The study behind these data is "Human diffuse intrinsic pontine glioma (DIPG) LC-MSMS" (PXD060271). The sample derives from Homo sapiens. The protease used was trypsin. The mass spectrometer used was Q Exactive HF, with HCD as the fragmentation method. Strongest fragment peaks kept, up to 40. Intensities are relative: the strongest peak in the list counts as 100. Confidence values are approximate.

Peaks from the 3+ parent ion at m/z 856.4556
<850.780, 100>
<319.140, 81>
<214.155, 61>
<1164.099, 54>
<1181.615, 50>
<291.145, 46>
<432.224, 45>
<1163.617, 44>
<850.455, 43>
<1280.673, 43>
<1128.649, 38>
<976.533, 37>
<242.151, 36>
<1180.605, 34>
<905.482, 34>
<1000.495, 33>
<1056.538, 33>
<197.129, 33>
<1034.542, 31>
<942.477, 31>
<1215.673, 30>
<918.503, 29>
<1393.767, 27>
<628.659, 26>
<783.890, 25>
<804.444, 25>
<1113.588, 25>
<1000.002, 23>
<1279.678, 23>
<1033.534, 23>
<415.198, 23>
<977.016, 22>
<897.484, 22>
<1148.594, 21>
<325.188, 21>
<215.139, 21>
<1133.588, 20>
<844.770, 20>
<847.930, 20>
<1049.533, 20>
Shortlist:
* QITIIDSPSFIVSPLNSSSALALR with a calcium ion in place of two protons (+37.947 Da) (unlocalised), low, 40%
Measured neutral mass: 2566.345 Da
Explained peaks:
850.780	p-NH3³⁺
214.155	a2
1163.617	y22²⁺
850.455	p-H2O³⁺
1128.649	y11
242.151	b2
1000.495	y19²⁺ iso1
1056.538	y20²⁺
1215.673	y12
918.503	y9
1000.002	y19²⁺
325.188	b3-H2O